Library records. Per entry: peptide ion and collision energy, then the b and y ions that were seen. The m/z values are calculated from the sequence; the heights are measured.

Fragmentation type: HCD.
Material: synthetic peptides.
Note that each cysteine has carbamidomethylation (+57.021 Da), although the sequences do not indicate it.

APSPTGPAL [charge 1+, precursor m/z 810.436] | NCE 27
	739.398 = 110 <y(8)>
	679.341 = 230 <b(8)>
	642.346 = 310 <y(7)>
	608.304 = 40 <b(7)>
	555.314 = 999 <y(6)>
	511.251 = 240 <b(6)>
	458.261 = 20 <y(5)>
	454.230 = 140 <b(5)>
	357.213 = 90 <y(4)>
	353.182 = 30 <b(4)>
	300.192 = 90 <y(3)>
	256.129 = 40 <b(3)>
	169.097 = 30 <b(2)>

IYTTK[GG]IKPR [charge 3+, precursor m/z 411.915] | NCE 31
	957.584 = 130 <y(7)>
	856.536 = 450 <y(6)>
	755.489 = 480 <y(5)>
	721.388 = 40 <b(5)>
	560.827 = 549 <y(8)²⁺>
	530.313 = 40 <b(8)²⁺>
	513.351 = 869 <y(4)>
	479.296 = 999 <y(7)²⁺>
	428.772 = 659 <y(6)²⁺>
	400.267 = 709 <y(3)>
	378.248 = 400 <y(5)²⁺>
	277.155 = 90 <b(2)>
	272.172 = 819 <y(2)>
	175.119 = 150 <y(1)>

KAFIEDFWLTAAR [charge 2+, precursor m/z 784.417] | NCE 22
	1439.732 = 669 <y(12)>
	1393.715 = 70 <b(12)>
	1368.695 = 839 <y(11)>
	1251.641 = 90 <b(10)>
	1221.626 = 440 <y(10)>
	1150.593 = 180 <b(9)>
	1108.542 = 999 <y(9)>
	1037.509 = 130 <b(8)>
	979.500 = 729 <y(8)>
	864.473 = 659 <y(7)>
	851.430 = 230 <b(7)>
	717.404 = 430 <y(6)>
	704.361 = 639 <b(6)>
	589.334 = 370 <b(5)>
	531.325 = 310 <y(5)>
	460.292 = 460 <b(4)>
	418.241 = 390 <y(4)>
	347.208 = 210 <b(3)>
	317.193 = 190 <y(3)>
	246.156 = 130 <y(2)>
	200.139 = 340 <b(2)>
	175.119 = 210 <y(1)>

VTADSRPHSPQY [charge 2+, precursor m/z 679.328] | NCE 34
	1258.581 = 190 <y(11)>
	1176.576 = 10 <b(11)>
	1157.533 = 529 <y(10)>
	1086.496 = 220 <y(9)>
	971.469 = 370 <y(8)>
	951.464 = 659 <b(9)>
	884.437 = 50 <y(7)>
	864.432 = 440 <b(8)>
	728.336 = 120 <y(6)>
	727.373 = 30 <b(7)>
	630.321 = 420 <b(6)>
	629.794 = 250 <y(11)²⁺>
	588.791 = 320 <b(11)²⁺>
	579.270 = 100 <y(10)²⁺>
	543.752 = 30 <y(9)²⁺>
	524.762 = 130 <b(10)²⁺>
	494.225 = 230 <y(4)>
	486.238 = 100 <y(8)²⁺>
	476.236 = 190 <b(9)²⁺>
	474.219 = 20 <b(5)>
	432.720 = 90 <b(8)²⁺>
	407.193 = 999 <y(3)>
	387.187 = 70 <b(4)>
	310.140 = 180 <y(2)>
	201.123 = 380 <b(2)>
	182.081 = 50 <y(1)>

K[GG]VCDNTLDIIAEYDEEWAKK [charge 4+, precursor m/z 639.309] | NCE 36
	1381.663 = 160 <y(11)>
	1268.579 = 999 <y(10)>
	1197.542 = 599 <y(9)>
	1068.500 = 679 <y(8)>
	1060.473 = 150 <b(8)>
	905.436 = 619 <y(7)>
	832.362 = 509 <b(6)>
	805.391 = 220 <y(13)²⁺>
	790.409 = 390 <y(6)>
	747.877 = 80 <y(12)²⁺>
	731.314 = 380 <b(5)>
	691.335 = 250 <y(11)²⁺>
	661.367 = 250 <y(5)>
	634.793 = 589 <y(10)²⁺>
	617.271 = 290 <b(4)>
	599.275 = 130 <y(9)²⁺>
	534.753 = 260 <y(8)²⁺>
	532.324 = 370 <y(4)>
	502.244 = 190 <b(3)>
	416.685 = 210 <b(6)²⁺>
	346.245 = 260 <y(3)>
	275.208 = 280 <y(2)>
	147.113 = 260 <y(1)>

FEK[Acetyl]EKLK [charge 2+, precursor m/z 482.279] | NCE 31
	817.445 = 250 <b(6)>
	816.483 = 519 <y(6)>
	704.361 = 30 <b(5)>
	687.440 = 999 <y(5)>
	576.266 = 100 <b(4)>
	517.334 = 200 <y(4)>
	447.224 = 200 <b(3)>
	408.745 = 180 <y(6)²⁺>
	388.292 = 160 <y(3)>
	344.224 = 110 <y(5)²⁺>
	277.118 = 300 <b(2)>
	260.197 = 150 <y(2)>
	147.113 = 320 <y(1)>

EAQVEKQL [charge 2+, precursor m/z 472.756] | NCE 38
	616.366 = 195 <y(5)>
	517.298 = 171 <y(4)>
	388.255 = 779 <y(3)>
	329.146 = 439 <b(3)>
	260.160 = 439 <y(2)>
	201.087 = 146 <b(2)>
	132.102 = 999 <y(1)>

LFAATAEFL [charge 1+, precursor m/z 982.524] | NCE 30
	704.361 = 260 <b(7)>
	575.319 = 160 <b(6)>
	504.282 = 270 <b(5)>
	403.234 = 260 <b(4)>
	332.197 = 999 <b(3)>
	279.170 = 380 <y(2)>
	261.160 = 569 <b(2)>
	132.102 = 130 <y(1)>

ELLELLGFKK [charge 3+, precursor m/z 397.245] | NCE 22
	834.508 = 40 <y(7)>
	705.466 = 140 <y(6)>
	598.345 = 10 <b(5)>
	592.382 = 140 <y(5)>
	530.842 = 30 <y(9)²⁺>
	485.261 = 10 <b(4)>
	479.298 = 240 <y(4)>
	474.300 = 999 <y(8)²⁺>
	422.276 = 20 <y(3)>
	417.758 = 440 <y(7)²⁺>
	356.218 = 60 <b(3)>
	353.237 = 250 <y(6)²⁺>
	296.694 = 90 <y(5)²⁺>
	275.208 = 20 <y(2)>
	243.134 = 220 <b(2)>
	240.152 = 50 <y(4)²⁺>
	147.113 = 30 <y(1)>

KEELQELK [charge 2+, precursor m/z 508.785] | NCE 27
	888.467 = 500 <y(7)>
	870.457 = 160 <b(7)>
	759.425 = 260 <y(6)>
	757.373 = 220 <b(6)>
	630.382 = 80 <y(5)>
	628.330 = 30 <b(5)>
	517.298 = 50 <y(4)>
	500.271 = 999 <b(4)>
	389.239 = 40 <y(3)>
	387.187 = 20 <b(3)>
	260.197 = 260 <y(2)>
	258.145 = 30 <b(2)>
	147.113 = 150 <y(1)>

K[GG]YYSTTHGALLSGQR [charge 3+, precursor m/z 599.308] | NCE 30
	1227.644 = 10 <y(12)>
	1140.612 = 10 <y(11)>
	1039.564 = 30 <y(10)>
	938.517 = 90 <y(9)>
	858.399 = 50 <b(6)>
	801.458 = 490 <y(8)>
	777.389 = 450 <y(14)²⁺>
	757.352 = 10 <b(5)>
	744.436 = 140 <y(7)>
	695.857 = 999 <y(13)²⁺>
	675.346 = 30 <b(11)²⁺>
	673.399 = 190 <y(6)>
	656.304 = 20 <b(4)>
	618.804 = 70 <b(10)²⁺>
	614.326 = 340 <y(12)²⁺>
	570.810 = 100 <y(11)²⁺>
	569.272 = 80 <b(3)>
	562.262 = 170 <b(9)²⁺>
	560.315 = 250 <y(5)>
	526.743 = 90 <b(8)²⁺>
	520.286 = 50 <y(10)²⁺>
	498.233 = 70 <b(7)²⁺>
	469.762 = 220 <y(9)²⁺>
	447.231 = 220 <y(4)>
	406.208 = 90 <b(2)>
	360.199 = 50 <y(3)>
	175.119 = 40 <y(1)>
	136.074 = 80 <imm. Y>

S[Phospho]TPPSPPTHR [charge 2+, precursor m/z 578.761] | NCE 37
	888.469 = 50 <y(8)>
	791.416 = 999 <y(7)>
	694.363 = 120 <y(6)>
	607.331 = 280 <y(5)>
	510.278 = 60 <y(4)>
	444.738 = 470 <y(8)²⁺>
	396.212 = 110 <y(7)²⁺>
	347.685 = 20 <y(6)²⁺>
	312.178 = 20 <y(2)>
	304.169 = 170 <y(5)²⁺>
	175.119 = 80 <y(1)>